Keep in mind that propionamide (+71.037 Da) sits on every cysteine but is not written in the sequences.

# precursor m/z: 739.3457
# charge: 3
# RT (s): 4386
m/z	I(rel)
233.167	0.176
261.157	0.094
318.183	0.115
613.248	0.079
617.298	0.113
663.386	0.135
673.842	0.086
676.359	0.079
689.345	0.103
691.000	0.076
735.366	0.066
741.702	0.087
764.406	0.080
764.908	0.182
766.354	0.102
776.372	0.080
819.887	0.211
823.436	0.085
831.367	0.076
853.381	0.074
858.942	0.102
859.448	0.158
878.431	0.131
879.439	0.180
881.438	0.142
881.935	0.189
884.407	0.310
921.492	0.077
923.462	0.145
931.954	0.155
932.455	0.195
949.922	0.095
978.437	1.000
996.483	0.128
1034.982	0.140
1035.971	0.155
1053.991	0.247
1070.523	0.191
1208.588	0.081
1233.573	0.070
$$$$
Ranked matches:
1. FLGMESCGIHETTFNSIMK (prob. 90%)
PTMs: only the fixed ones
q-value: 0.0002
Neutral mass: 2215.015 Da
Peptide ends: one end was not made by the enzyme
Assignments: 1070.523 y9; 689.345 y12^2+; 776.372 y13^2+; 819.887 y14^2+; 884.407 y15^2+; 949.922 y16^2+; 978.437 y17^2+; 1034.982 y18^2+; 261.157 b2; 318.183 b3; 923.462 y8-H2O; 233.167 a2

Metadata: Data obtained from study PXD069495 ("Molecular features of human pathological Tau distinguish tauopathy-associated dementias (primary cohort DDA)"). Material from Homo sapiens was analysed. Sample conditions: material: cerebral cortex; clinical group: Alzheimer disease; extract: sarkosyl-insoluble fraction. The digestion used trypsin. Analysis was carried out on timsTOF Pro.